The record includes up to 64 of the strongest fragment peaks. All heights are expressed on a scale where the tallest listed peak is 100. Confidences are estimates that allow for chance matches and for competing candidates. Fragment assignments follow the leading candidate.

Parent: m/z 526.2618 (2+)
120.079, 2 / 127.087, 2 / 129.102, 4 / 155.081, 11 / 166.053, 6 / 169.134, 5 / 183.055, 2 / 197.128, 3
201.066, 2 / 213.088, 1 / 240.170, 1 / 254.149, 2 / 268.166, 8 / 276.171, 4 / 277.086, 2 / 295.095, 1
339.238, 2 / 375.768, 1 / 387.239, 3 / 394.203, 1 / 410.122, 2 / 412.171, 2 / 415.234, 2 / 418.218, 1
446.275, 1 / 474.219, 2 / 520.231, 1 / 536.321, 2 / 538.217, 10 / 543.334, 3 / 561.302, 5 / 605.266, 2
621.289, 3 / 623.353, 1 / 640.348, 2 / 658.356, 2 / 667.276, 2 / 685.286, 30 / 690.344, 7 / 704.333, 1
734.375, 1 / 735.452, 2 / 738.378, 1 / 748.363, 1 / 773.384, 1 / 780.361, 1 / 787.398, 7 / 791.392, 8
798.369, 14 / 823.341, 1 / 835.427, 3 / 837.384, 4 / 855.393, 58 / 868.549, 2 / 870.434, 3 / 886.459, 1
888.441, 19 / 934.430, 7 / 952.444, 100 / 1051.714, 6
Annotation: immonium F (120.079), int PG-CO (127.087), int PG (155.081), y1 (166.053), a2 (169.134), b2 (197.128), b3 (254.149), int PGL (268.166), int FK (276.171), y2-H2O (277.086), y2 (295.095), y3 (410.122), int PGLF (415.234), int GLFK (446.275), y4-CH4SO (474.219), y4 (538.217), y5-CH4SO (621.289), int PGLFKD (658.356), y5-H2O (667.276), y5 (685.286), y6-CH4SO (734.375), y6-H2O (780.361), y7-CH4SO (791.392), y6 (798.369), y7-H2O (837.384), y7 (855.393), b8 (886.459), y8-CH4SO (888.441), y8-H2O (934.430), y8 (952.444)
Peptide candidates:
1. VPGLFKDEM(ox)	99%
Formula: C47H74N10O15S | Monoisotopic mass: 1050.5056 Da | Precursor mass error: +3.3 ppm | Matched intensity: 81% | Bonds covered: 8 of 8 | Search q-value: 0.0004 | From protein: Polycomb group RING finger protein 2 (PCGF2, P35227) | Observed mass: 1050.509 Da | Stretches of unproven order: none

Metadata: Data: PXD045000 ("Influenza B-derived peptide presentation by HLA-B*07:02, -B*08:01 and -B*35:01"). This sample is of Homo sapiens origin. Experimental condition: strain: C1R.B*35:01; material: B-lymphoblastoid cells; genotype: transfected with HLA-B*35:01; treatment: uninfected; extract: HLA class I peptides immunopurified with W6/32 antibody; fraction: pool 2. The analysis was done without digesting the sample with a protease. Spectra were acquired on Q Exactive.